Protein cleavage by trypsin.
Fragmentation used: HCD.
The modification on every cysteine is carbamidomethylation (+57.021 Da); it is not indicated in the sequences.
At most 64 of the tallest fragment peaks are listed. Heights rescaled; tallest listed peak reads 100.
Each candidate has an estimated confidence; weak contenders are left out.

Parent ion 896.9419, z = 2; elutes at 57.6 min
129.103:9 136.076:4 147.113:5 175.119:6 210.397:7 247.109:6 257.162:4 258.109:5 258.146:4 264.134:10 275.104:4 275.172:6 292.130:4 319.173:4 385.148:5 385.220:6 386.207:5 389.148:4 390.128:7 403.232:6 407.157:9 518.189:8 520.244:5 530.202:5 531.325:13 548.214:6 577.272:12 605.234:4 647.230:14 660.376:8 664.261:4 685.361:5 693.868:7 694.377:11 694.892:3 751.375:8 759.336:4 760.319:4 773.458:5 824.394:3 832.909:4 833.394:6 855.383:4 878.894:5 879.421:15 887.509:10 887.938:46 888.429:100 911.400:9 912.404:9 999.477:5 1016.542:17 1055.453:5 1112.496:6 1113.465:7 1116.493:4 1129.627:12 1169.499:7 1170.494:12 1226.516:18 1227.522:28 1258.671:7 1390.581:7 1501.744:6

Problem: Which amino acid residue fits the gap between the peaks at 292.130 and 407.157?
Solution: The separation is 115.027, consistent with aspartate (D) at residue mass 115.027.

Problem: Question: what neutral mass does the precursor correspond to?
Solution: Evaluating 2 × (m/z − 1.00728) gives 1791.869 Da.

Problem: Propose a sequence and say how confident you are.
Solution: QYDQEIENLEKQQK
Assignment confidence: very strong

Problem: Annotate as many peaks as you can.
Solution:
* 147.113 = y1 +K
* 275.172 = y2 +Q
* 403.232 = y3 +Q
* 531.325 = y4 +K
* 660.376 = y5 +E
* 773.458 = y6 +L
* 887.509 = y7 +N
* 1016.542 = y8 +E
* 1129.627 = y9 +I
* 1258.671 = y10 +E
* 693.868 = y11²⁺ +Q
* 1501.744 = y12 +D
* 751.375 = y12²⁺
* 832.909 = y13²⁺ +Y
* 292.130 = b2 +QY
* 407.157 = b3 +D
* 664.261 = b5 +QE
* 129.103 = y1-H2O
* 257.162 = y2-H2O
* 258.146 = y2-NH3
* 385.220 = y3-H2O
* 386.207 = y3-NH3
* 685.361 = y11-NH3²⁺
* 824.394 = y13-NH3²⁺
* 275.104 = b2-NH3
* 389.148 = b3-H2O
* 390.128 = b3-NH3
* 518.189 = b4-NH3
* 647.230 = b5-NH3
* 759.336 = b6-H2O
* 760.319 = b6-NH3
* 1116.493 = b9-NH3
* 264.134 = a2
* 887.938 = p-H2O²⁺
* 888.429 = p-NH3²⁺
* 258.109 = internal QE
* 136.076 = imm(Y)

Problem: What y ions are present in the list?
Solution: y1, y2, y3, y4, y5, y6, y7, y8, y9, y10, y11, y12 and y13.